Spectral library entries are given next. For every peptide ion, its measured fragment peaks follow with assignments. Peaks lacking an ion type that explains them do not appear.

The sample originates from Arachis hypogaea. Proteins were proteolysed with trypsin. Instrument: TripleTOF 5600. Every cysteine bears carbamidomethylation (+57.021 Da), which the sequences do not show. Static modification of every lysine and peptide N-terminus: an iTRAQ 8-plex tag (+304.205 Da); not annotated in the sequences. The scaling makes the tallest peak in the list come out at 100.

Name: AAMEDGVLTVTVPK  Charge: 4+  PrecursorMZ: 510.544
104.0530 13.77 (M immonium)
173.1295 23.91 (TV-CO internal)
183.1119 9.65 (TV-H2O internal)
201.1238 14.27 (TV internal)
348.2521 7.40 (a1)
376.2456 92.19 (b1)
419.2836 18.32 (a2)
447.2846 96.44 (b2)
451.3178 81.49 (y1)
530.3542 7.59 (y2-H2O)
548.3657 100.00 (y2)
578.3223 35.18 (b3)
707.3669 29.66 (b4)
822.3935 13.42 (b5)
851.4223 7.07 (a6)
879.4197 32.67 (b6)
950.4944 11.16 (a7)
978.4886 26.12 (b7)
P(correct): 99%

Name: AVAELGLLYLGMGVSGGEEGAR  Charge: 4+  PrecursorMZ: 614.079
102.0547 10.79 (E immonium)
136.0746 42.53 (Y immonium)
145.0582 7.17 (SG internal)
158.0930 6.81 (y1-NH3)
171.1121 10.64 (VA internal)
175.1157 20.83 (y1)
187.0687 8.64 (GE internal)
189.0700 8.78 (GM internal)
201.0866 10.04 (AE internal)
202.0790 5.99 (SGG internal)
229.1338 6.80 (y2-NH3)
249.1599 24.01 (LY-CO internal)
277.1539 13.22 (LY internal)
303.1773 25.63 (y3)
305.2089 12.02 (whole tag)
376.2467 71.54 (b1)
432.2131 23.21 (y4)
447.3164 7.69 (a2)
475.3144 59.32 (b2)
546.3411 45.56 (b3)
601.2881 6.02 (y13-H2O^2)
618.2935 25.95 (y6)
647.4027 11.59 (a4)
675.3112 36.88 (y7)
675.3967 100.00 (b4)
744.3253 7.56 (y8-H2O)
745.3083 6.97 (y8-NH3)
762.3320 89.51 (y8)
788.4773 19.38 (b5)
845.5049 16.10 (b6)
918.4155 18.86 (y10)
958.5820 61.25 (b7)
1049.4532 7.67 (y11)
1071.6677 16.42 (b8)
1106.4764 21.25 (y12)
P(correct): 99%